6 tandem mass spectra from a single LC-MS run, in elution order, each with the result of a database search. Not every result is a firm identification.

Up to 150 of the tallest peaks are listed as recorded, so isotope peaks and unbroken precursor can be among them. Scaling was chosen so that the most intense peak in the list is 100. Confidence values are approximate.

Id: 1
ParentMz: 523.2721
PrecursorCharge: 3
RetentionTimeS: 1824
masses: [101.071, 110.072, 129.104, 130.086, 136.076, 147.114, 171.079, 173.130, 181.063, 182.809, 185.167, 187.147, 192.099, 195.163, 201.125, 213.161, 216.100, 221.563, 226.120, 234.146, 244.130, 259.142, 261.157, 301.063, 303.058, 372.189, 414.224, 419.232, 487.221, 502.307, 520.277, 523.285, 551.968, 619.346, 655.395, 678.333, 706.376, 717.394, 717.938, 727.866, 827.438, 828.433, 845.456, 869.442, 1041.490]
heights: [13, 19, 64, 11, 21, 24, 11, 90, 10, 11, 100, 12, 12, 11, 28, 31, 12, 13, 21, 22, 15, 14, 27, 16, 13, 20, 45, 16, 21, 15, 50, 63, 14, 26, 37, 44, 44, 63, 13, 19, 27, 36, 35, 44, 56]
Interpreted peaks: 147.114 [y1 +K] | 234.146 [y2 +S] | 419.232 [y4 +AN] | 520.277 [y5 +T] | 619.346 [y6 +V] | 706.376 [y7 +S] | 869.442 [y8 +Y] | 1041.490 [y9 +D(cam)] | 678.333 [y12++ +ADK] | 727.866 [y13++ +V] | 213.161 [b2 +IV] | 129.104 [y1-H2O] | 130.086 [y1-NH3] | 185.167 [a2] | 173.130 [internal VT-CO] | 201.125 [internal VT] | 244.130 [internal DK] | 487.221 [internal ADKD(cam)] | 136.076 [Y immonium]
Candidates, best first:
#1 IVADKD(cam)YSVTANSK	moderate
#2 IVADK(cam)DYSVTANSK	very low
#3 IVAD(cam)KDYSVTANSK	very low

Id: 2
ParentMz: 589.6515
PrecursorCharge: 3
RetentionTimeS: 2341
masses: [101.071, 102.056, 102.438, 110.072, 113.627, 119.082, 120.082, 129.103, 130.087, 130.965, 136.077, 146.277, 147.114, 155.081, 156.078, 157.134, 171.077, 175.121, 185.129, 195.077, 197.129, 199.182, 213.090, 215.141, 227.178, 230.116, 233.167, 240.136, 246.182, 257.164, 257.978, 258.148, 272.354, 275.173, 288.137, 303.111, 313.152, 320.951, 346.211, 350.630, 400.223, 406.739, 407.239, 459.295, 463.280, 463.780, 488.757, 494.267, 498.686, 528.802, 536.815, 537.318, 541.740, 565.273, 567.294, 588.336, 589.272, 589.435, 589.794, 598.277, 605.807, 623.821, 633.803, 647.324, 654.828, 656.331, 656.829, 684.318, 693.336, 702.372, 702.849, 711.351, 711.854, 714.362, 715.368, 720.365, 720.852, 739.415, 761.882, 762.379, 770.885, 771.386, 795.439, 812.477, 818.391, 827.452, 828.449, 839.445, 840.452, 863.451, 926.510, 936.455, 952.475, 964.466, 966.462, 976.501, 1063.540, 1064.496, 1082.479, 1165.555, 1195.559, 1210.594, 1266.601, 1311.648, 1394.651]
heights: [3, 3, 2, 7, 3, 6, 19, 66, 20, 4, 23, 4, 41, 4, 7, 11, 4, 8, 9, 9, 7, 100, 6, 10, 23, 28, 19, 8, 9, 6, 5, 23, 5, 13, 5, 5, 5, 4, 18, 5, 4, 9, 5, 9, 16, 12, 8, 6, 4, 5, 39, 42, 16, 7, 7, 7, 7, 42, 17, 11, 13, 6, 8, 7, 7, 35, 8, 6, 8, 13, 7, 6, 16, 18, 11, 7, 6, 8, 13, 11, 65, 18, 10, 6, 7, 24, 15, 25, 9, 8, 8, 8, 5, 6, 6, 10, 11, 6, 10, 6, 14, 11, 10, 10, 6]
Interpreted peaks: 147.114 [y1 +K] | 275.173 [y2 +Q] | 346.211 [y3 +A] | 459.295 [y4 +L] | 702.372 [y6 +NQ(deam)] | 839.445 [y7 +H] | 976.501 [y8 +H] | 488.757 [y8++] | 1063.540 [y9 +S] | 1210.594 [y10 +F] | 605.807 [y10++] | 1311.648 [y11 +T] | 656.331 [y11++] | 720.365 [y12++ +Q] | 770.885 [y13++ +T] | 227.178 [b2 +LI] | 654.828 [b11++] | 129.103 [y1-H2O] | 130.087 [y1-NH3] | 257.164 [y2-H2O] | 258.148 [y2-NH3] | 647.324 [y11-H2O++] | 711.351 [y12-H2O++] | 711.854 [y12-NH3++] | 761.882 [y13-H2O++] | 702.849 [b12-NH3++] | 199.182 [a2] | 157.134 [internal LA-CO] | 185.129 [internal LA] | 197.129 [internal IT-H2O] | 215.141 [internal IT] | 230.116 [internal TQ] | 101.071 [Q immonium] | 110.072 [H immonium] | 120.082 [F immonium] | 656.829 [y11++ M+1] | 762.379 [y13-H2O++ M+1] | 771.386 [y13++ M+1] | 840.452 [y7 M+1]
Candidates, best first:
#1 LITQTFSHHNQ(deam)LAQK	low
#2 LITQTFSHHN(deam)QLAQK	low

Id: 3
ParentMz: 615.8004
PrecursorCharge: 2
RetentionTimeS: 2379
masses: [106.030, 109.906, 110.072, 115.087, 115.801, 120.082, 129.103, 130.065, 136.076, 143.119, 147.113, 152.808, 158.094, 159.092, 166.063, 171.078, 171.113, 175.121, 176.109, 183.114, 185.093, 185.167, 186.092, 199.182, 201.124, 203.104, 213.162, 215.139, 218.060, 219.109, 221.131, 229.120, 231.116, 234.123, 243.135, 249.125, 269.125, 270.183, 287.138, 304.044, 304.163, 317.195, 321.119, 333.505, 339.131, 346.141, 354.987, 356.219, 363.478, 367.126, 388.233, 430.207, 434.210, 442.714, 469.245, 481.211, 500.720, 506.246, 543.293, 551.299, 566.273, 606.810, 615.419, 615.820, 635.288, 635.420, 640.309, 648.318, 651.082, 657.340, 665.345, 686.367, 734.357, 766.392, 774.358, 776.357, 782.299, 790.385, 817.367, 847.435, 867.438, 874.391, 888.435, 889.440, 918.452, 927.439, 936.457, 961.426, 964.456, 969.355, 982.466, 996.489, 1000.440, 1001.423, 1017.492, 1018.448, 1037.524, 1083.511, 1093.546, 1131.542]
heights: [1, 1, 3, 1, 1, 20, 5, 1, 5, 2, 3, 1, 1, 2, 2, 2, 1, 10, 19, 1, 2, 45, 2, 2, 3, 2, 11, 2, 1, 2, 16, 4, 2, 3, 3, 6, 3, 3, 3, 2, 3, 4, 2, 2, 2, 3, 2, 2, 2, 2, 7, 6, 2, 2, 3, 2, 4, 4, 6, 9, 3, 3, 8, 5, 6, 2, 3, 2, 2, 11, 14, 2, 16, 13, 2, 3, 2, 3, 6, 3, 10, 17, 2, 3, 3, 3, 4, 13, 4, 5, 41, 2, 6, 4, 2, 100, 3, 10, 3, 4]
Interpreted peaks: 175.121 [y1 +R] | 430.207 [y4 +D(-h2o)SA] | 543.293 [y5 +L] | 657.340 [y6 +N] | 817.367 [y7 +C(cam)] | 874.391 [y8 +G] | 961.426 [y9 +S] | 481.211 [y9++] | 1018.448 [y10 +G] | 1131.542 [y11 +I] | 566.273 [y11++] | 213.162 [b2 +VI] | 270.183 [b3 +G] | 158.094 [y1-NH3] | 640.309 [y6-NH3] | 1000.440 [y10-H2O] | 1001.423 [y10-NH3] | 500.720 [y10-H2O++] | 185.167 [a2] | 606.810 [precursor-H2O++] | 143.119 [internal IG-CO] | 171.113 [internal IG] | 218.060 [internal GC(cam)]
Candidates, best first:
#1 VIGSGC(cam)NLD(-h2o)SAR	high
PTMs: carbamidomethylation on C6 and dehydration on D9; Explained intensity: 43%; Bonds covered: 9 of 11; Stretches of unproven order: D9-A11

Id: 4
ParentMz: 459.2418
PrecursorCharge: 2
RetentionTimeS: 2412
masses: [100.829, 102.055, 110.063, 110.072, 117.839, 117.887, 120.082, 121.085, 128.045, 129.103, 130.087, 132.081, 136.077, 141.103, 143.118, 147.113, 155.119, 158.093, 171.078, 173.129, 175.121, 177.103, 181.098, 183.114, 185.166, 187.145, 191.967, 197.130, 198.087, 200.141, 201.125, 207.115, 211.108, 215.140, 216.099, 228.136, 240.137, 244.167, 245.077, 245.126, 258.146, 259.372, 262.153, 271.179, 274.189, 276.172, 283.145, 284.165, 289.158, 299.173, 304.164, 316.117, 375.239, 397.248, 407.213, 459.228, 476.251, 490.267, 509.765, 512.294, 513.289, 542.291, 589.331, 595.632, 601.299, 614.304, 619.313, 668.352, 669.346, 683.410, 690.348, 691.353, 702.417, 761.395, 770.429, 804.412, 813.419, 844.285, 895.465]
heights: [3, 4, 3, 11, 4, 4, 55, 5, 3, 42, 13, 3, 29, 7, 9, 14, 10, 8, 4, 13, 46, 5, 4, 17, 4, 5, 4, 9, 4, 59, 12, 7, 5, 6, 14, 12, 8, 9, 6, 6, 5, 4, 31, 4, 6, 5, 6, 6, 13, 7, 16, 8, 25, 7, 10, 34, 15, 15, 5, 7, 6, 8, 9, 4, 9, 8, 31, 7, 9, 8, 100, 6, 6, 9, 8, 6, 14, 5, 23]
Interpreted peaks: 175.121 [y1 +R] | 262.153 [y2 +S] | 375.239 [y3 +I] | 490.267 [y4 +N(deam)] | 619.313 [y5 +E] | 690.348 [y6 +A] | 228.136 [b2 +NL] | 299.173 [b3 +A] | 158.093 [y1-NH3] | 245.126 [y2-NH3] | 601.299 [y5-H2O] | 211.108 [b2-NH3] | 200.141 [a2] | 271.179 [a3] | 316.117 [internal AEN(deam)] | 102.055 [E immonium] | 691.353 [y6 M+1]
Candidates, best first:
#1 NLAEN(deam)ISR	very high
PTMs: deamidation on N5; Explained intensity: 38%; Bonds covered: 6 of 7; Stretches of unproven order: N1-L2

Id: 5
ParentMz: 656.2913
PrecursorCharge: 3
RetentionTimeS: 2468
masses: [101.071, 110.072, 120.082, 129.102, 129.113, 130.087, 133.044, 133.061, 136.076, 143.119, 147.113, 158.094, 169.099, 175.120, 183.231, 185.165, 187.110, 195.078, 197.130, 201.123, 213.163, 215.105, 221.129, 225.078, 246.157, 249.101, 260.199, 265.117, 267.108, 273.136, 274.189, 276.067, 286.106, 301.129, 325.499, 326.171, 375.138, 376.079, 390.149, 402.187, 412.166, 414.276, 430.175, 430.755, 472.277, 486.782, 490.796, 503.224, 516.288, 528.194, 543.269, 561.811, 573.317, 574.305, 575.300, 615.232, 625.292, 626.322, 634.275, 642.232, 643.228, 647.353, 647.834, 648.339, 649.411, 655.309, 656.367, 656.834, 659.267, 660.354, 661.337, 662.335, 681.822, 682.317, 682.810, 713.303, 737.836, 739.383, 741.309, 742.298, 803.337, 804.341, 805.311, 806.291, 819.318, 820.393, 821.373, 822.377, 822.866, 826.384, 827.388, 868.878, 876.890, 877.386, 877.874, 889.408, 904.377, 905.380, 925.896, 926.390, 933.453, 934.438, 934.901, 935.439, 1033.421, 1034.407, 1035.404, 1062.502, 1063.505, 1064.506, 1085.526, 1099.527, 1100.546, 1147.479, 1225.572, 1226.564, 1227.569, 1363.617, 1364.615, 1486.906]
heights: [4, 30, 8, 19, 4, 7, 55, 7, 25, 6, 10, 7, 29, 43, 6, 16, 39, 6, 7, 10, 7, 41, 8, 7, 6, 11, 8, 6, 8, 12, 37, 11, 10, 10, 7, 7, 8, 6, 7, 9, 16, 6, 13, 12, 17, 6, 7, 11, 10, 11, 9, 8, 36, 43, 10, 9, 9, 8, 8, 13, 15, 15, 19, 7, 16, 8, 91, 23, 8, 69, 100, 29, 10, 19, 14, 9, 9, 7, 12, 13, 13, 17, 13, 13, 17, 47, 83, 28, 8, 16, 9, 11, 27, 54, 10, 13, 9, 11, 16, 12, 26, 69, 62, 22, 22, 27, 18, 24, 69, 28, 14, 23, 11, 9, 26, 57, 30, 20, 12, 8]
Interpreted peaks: 175.120 [y1 +R] | 274.189 [y2 +V] | 574.305 [y5 +GNQ(deam)] | 661.337 [y6 +S] | 821.373 [y7 +C(cam)] | 1063.505 [y9 +EL] | 1226.564 [y10 +Y] | 1363.617 [y11 +H] | 682.317 [y11++] | 876.890 [y14++ +C(cam)TQ] | 215.105 [b2 +VD] | 375.138 [b3 +C(cam)] | 741.309 [b6 +TQH] | 904.377 [b7 +Y] | 1033.421 [b8 +E] | 158.094 [y1-NH3] | 804.341 [y7-NH3] | 402.187 [y7-H2O++] | 737.836 [y12-NH3++] | 925.896 [y15-NH3++] | 187.110 [a2] | 276.067 [internal DC(cam)] | 390.149 [internal C(cam)TQ] | 543.269 [internal HYEL] | 101.071 [Q immonium] | 110.072 [H immonium] | 133.044 [C(cam) immonium] | 136.076 [Y immonium] | 662.335 [y6 M+1] | 822.377 [y7 M+1] | 877.386 [y14++ M+1] | 926.390 [y15-NH3++ M+1] | 1064.506 [y9 M+1] | 1227.569 [y10 M+1] | 1364.615 [y11 M+1]
Candidates, best first:
#1 VDC(cam)TQHYELC(cam)SGNQ(deam)VR	high
#2 VDC(cam)TQHYELC(cam)SGN(deam)QVR	very low
PTMs: carbamidomethylation on C3, carbamidomethylation on C10 and deamidation on Q14; Explained intensity: 44%; Bonds covered: 11 of 15; Stretches of unproven order: V1-D2, T4-Q5, G12-Q14

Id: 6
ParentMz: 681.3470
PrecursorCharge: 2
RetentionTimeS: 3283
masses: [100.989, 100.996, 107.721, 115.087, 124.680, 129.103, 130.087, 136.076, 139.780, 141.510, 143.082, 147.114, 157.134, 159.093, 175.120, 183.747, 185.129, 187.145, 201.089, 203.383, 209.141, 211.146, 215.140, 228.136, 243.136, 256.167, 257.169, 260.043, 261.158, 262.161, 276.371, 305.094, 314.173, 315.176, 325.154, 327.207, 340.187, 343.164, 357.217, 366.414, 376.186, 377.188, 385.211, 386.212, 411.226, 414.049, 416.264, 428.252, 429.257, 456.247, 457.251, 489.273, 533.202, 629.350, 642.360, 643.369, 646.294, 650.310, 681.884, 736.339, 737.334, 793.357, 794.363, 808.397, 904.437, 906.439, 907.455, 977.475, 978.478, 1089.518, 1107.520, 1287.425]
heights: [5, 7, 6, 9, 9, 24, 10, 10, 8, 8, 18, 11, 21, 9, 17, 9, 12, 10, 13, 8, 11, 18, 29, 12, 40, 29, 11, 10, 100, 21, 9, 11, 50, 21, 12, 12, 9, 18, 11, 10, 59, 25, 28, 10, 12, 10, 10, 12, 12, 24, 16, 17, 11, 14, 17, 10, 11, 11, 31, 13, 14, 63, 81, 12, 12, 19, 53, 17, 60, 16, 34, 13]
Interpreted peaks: 147.114 [y1 +K] | 261.158 [y2 +N] | 376.186 [y3 +N(deam)] | 489.273 [y4 +L] | 736.339 [y6 +SC(cam)] | 793.357 [y7 +G] | 906.439 [y8 +L] | 977.475 [y9 +A] | 143.082 [b2 +AA] | 256.167 [b3 +L] | 385.211 [b4 +E] | 456.247 [b5 +A] | 129.103 [y1-H2O] | 130.087 [y1-NH3] | 115.087 [a2] | 357.217 [a4] | 428.252 [a5] | 305.094 [internal GSC(cam)] | 314.173 [internal ALE] | 343.164 [internal LN(deam)N] | 257.169 [b3 M+1] | 262.161 [y2 M+1] | 315.176 [internal ALE M+1] | 377.188 [y3 M+1] | 386.212 [b4 M+1]
Candidates, best first:
#1 AALEALGSC(cam)LN(deam)NK	high
PTMs: carbamidomethylation on C9 and deamidation on N11; Explained intensity: 45%; Bonds covered: 10 of 12; Stretches of unproven order: S8-C9

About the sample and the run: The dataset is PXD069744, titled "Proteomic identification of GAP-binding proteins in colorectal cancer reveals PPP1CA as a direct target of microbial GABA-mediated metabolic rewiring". Organism of origin: Homo sapiens. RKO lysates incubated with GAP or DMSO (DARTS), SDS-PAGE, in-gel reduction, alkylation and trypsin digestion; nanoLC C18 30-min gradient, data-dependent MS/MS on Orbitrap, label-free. Sample details: strain: RKO; material: cell lysate; health: colorectal cancer; treatment: vehicle (DMSO). The digestion used trypsin. Acquisition details: instrument Orbitrap Fusion Lumos, fragmentation HCD.